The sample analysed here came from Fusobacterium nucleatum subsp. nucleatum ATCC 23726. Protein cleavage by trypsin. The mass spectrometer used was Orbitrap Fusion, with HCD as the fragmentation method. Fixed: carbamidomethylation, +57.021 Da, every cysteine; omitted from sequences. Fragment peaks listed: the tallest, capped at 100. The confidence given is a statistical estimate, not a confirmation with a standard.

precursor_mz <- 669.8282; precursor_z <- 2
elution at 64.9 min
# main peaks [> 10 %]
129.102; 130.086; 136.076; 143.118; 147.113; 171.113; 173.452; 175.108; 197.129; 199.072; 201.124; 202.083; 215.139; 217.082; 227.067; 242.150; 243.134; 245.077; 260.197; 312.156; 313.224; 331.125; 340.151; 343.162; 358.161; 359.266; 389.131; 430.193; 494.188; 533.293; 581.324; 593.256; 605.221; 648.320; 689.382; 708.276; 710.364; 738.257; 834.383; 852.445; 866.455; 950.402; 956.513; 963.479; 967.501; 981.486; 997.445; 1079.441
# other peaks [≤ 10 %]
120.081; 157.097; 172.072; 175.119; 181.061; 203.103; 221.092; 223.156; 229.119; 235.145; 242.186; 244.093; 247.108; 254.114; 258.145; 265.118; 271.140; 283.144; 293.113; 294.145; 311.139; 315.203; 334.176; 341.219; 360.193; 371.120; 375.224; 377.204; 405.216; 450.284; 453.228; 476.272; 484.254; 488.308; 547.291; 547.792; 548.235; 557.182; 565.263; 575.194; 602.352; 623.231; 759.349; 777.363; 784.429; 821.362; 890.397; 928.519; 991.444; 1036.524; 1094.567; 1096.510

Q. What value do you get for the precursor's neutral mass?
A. 1337.642 Da [(m/z − 1.00728) × 2].

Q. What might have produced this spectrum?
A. EDLEYSNEVIK [confident]

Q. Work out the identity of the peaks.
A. 147.113 is y1 | 260.197 is y2 | 359.266 is y3 | 488.308 is y4 | 602.352 is y5 | 689.382 is y6 | 852.445 is y7 | 981.486 is y8 | 1094.567 is y9 | 547.792 is y9²⁺ | 245.077 is b2 | 358.161 is b3 | 129.102 is y1-H2O | 130.086 is y1-NH3 | 242.186 is y2-H2O | 963.479 is y8-H2O | 227.067 is b2-H2O | 340.151 is b3-H2O | 217.082 is a2 | 331.125 is int SNE | 343.162 is int NEV | 430.193 is int SNEV | 494.188 is int EYSN | 136.076 is imm Y